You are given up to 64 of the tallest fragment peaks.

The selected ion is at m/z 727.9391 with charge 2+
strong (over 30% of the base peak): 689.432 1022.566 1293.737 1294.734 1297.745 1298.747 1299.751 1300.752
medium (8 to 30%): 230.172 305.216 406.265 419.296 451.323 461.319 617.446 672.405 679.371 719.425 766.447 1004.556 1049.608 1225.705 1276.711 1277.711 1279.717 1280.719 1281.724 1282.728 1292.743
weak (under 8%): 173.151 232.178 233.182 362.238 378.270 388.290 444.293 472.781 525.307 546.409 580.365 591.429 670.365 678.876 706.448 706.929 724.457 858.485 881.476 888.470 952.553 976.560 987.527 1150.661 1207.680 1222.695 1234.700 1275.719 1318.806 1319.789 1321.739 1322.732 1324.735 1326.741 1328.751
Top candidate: (tmtpro)-TPPMSSVK(tmtpro)
Certainty: 0.90
Formula: C52[13C]14H113N11[15N]4O18S; Calculated monoisotopic mass: 1453.8460 Da; Error: +12.1 ppm; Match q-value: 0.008; From protein: Leucine-rich repeat-containing protein 4 (Lrrc4, Q99PH1); Protein's organism: Mus musculus; Stretches of unproven order: P3-M4, S5-V7
Annotation:
451.32: y(1)
724.46: y(4)
952.55: y(6)
1049.61: y(7)
525.31: y(7)^2+
406.27: b(1)
1004.56: b(7)
706.45: y(4)-18
378.27: a(1)
976.56: a(7)
719.43: prec-17^2+
305.22: intact tag

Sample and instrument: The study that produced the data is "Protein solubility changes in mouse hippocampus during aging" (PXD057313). Source organism: Mus musculus. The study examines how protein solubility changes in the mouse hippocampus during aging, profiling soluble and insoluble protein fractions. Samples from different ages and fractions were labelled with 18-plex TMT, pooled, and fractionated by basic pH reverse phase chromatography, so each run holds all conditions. Protease used: trypsin. Setup: Orbitrap Exploris 480, HCD.